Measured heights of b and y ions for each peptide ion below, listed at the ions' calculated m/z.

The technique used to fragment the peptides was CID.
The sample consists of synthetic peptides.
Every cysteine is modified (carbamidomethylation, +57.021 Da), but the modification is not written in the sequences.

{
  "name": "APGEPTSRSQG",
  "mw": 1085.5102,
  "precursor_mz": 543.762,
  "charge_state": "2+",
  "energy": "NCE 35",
  "ms2": [[169.10,2,"b2"],[226.12,2,"b3"],[355.16,38,"b4"],[366.69,11,"y7++"],[442.22,1,"b9++"],[447.23,1,"y4"],[459.72,1,"y9++"],[506.25,14,"b10++"],[508.24,28,"y10++"],[534.26,9,"y5"],[635.31,3,"y6"],[732.36,100,"y7"],[796.39,1,"b8"],[861.41,3,"y8"],[883.43,1,"b9"],[918.43,10,"y9"]]
}

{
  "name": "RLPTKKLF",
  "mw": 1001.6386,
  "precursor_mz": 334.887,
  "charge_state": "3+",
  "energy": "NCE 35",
  "ms2": [[166.09,59,"y1"],[268.18,12,"y4++"],[270.19,65,"b2"],[318.71,6,"y5++"],[362.75,59,"b6++"],[367.25,6,"b3"],[407.27,41,"y3"],[419.29,100,"b7++"],[468.29,18,"b4"],[535.36,29,"y4"],[596.39,24,"b5"]]
}

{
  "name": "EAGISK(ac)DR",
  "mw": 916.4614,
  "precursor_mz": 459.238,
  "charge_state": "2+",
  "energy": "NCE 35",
  "ms2": [[175.12,3,"y1"],[201.09,2,"b2"],[258.11,2,"b3"],[274.15,1,"y4++"],[290.15,11,"y2"],[330.69,3,"y5++"],[359.20,6,"y6++"],[371.19,7,"b4"],[372.18,5,"b7++"],[547.28,100,"y4"],[660.37,2,"y5"],[717.39,7,"y6"],[743.36,1,"b7"]]
}

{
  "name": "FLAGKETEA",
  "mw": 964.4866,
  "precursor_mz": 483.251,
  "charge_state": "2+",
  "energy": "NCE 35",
  "ms2": [[261.16,39,"b2"],[332.20,6,"b3"],[353.17,1,"y7++"],[389.22,1,"b4"],[409.72,1,"y8++"],[438.73,31,"b8++"],[577.28,2,"y5"],[634.30,16,"y6"],[646.36,1,"b6"],[705.34,100,"y7"],[747.40,5,"b7"],[818.43,2,"y8"],[876.45,5,"b8"]]
}

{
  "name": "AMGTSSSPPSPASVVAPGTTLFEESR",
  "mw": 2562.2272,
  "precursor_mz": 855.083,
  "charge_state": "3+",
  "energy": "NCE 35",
  "ms2": [[262.15,3,"y2"],[361.15,1,"b4"],[391.19,1,"y3"],[448.19,2,"b5"],[520.24,7,"y4"],[535.22,4,"b6"],[568.78,62,"y10++"],[604.30,46,"y11++"],[622.25,21,"b7"],[653.84,6,"y12++"],[667.30,20,"y5"],[703.37,2,"y13++"],[719.30,8,"b8"],[746.89,5,"y14++"],[780.39,9,"y6"],[782.40,5,"y15++"],[816.36,7,"b9"],[830.93,18,"y16++"],[874.45,3,"y17++"],[881.44,6,"y7"],[903.39,7,"b10"],[922.97,4,"y18++"],[971.50,39,"y19++"],[982.48,6,"y8"],[1000.44,6,"b11"],[1015.02,5,"y20++"],[1039.51,7,"y9"],[1058.53,4,"y21++"],[1071.48,3,"b12"],[1102.05,3,"y22++"],[1136.56,100,"y10"],[1152.57,4,"y23++"],[1158.51,4,"b13"],[1181.08,3,"y24++"],[1207.60,35,"y11"],[1257.58,13,"b14"],[1306.66,9,"y12"],[1356.65,18,"b15"],[1427.68,23,"b16"]]
}

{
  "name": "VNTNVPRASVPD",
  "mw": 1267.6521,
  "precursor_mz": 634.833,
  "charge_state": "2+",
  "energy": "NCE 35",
  "ms2": [[214.12,2,"b2"],[231.10,53,"y2"],[315.17,1,"b3"],[330.17,4,"y3"],[417.20,2,"y4"],[429.21,3,"b4"],[470.25,4,"b9++"],[488.24,2,"y5"],[519.79,9,"b10++"],[528.28,19,"b5"],[568.31,32,"b11++"],[585.30,4,"y11++"],[644.34,2,"y6"],[741.39,37,"y7"],[781.43,1,"b7"],[840.46,3,"y8"],[852.47,2,"b8"],[939.50,5,"b9"],[954.50,3,"y9"],[1038.57,100,"b10"],[1055.55,3,"y10"]]
}

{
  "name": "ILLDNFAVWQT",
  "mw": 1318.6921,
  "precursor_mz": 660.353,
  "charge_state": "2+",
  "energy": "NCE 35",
  "ms2": [[227.18,3,"b2"],[248.12,8,"y2"],[340.26,3,"b3"],[434.20,69,"y3"],[455.29,4,"b4"],[533.27,18,"y4"],[569.33,11,"b5"],[604.31,21,"y5"],[716.40,16,"b6"],[751.38,7,"y6"],[787.43,15,"b7"],[865.42,5,"y7"],[886.50,100,"b8"],[980.45,5,"y8"],[1072.58,27,"b9"],[1093.53,3,"y9"],[1200.64,7,"b10"]]
}

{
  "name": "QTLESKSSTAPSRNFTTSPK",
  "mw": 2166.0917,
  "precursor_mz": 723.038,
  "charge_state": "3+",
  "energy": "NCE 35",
  "ms2": [[216.63,1,"y4++"],[244.17,9,"y2"],[331.20,3,"y3"],[343.20,1,"b3"],[432.25,2,"y4"],[472.24,3,"b4"],[475.76,1,"y8++"],[533.29,3,"y5"],[559.27,5,"b5"],[565.79,36,"b11++"],[567.80,14,"y10++"],[603.32,14,"y11++"],[609.30,5,"b12++"],[653.84,8,"y12++"],[680.36,16,"y6"],[687.37,5,"b6"],[697.36,31,"y13++"],[740.87,85,"y14++"],[794.40,3,"y7"],[804.92,33,"y15++"],[817.91,1,"b15++"],[848.44,100,"y16++"],[861.43,1,"b8"],[868.43,2,"b16++"],[912.96,32,"y17++"],[918.96,1,"b17++"],[962.48,4,"b9"],[969.50,81,"y18++"],[1011.00,15,"b19++"],[1020.02,5,"y19++"],[1134.59,4,"y10"]]
}

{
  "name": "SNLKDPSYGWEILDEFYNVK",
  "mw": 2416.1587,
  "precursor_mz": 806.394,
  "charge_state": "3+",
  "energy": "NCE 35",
  "ms2": [[246.18,4,"y2"],[315.17,3,"b3"],[360.22,32,"y3"],[443.26,4,"b4"],[514.26,1,"y8++"],[523.29,54,"y4"],[558.29,8,"b5"],[570.80,7,"y9++"],[574.77,6,"b10++"],[635.32,3,"y10++"],[639.29,40,"b11++"],[655.34,1,"b6"],[670.36,37,"y5"],[695.84,62,"b12++"],[728.36,3,"y11++"],[742.37,5,"b7"],[752.38,83,"b13++"],[756.87,3,"y12++"],[799.40,23,"y6"],[838.40,1,"y13++"],[874.41,30,"b15++"],[905.44,9,"b8"],[914.43,100,"y7"],[930.45,5,"y15++"],[947.95,68,"b16++"],[962.46,7,"b9"],[987.96,1,"y16++"],[1027.51,56,"y8"],[1029.48,86,"b17++"],[1086.50,36,"b18++"],[1108.55,3,"y18++"],[1136.03,75,"b19++"],[1140.59,20,"y9"],[1148.54,9,"b10"],[1269.64,6,"y10"],[1277.58,9,"b11"],[1455.72,1,"y11"]]
}

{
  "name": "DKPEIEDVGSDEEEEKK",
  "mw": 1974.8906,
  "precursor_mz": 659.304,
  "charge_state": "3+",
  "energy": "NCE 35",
  "ms2": [[244.13,1,"b2"],[275.21,1,"y2"],[525.73,2,"y9++"],[575.27,8,"y10++"],[697.30,1,"y12++"],[753.84,4,"y13++"],[791.38,2,"y6"],[818.37,2,"y14++"],[827.38,4,"b7"],[851.35,1,"b15++"],[866.89,100,"y15++"],[906.41,1,"y7"],[926.45,1,"b8"],[993.44,1,"y8"],[1050.46,4,"y9"],[1149.53,1,"y10"]]
}

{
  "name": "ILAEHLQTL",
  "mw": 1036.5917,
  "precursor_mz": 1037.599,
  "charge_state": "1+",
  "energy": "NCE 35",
  "ms2": [[361.21,4,"y3"],[564.31,40,"b5"],[611.35,18,"y5"],[677.40,94,"b6"],[740.39,8,"y6"],[805.46,100,"b7"],[811.43,17,"y7"],[906.50,70,"b8"],[924.51,13,"y8"]]
}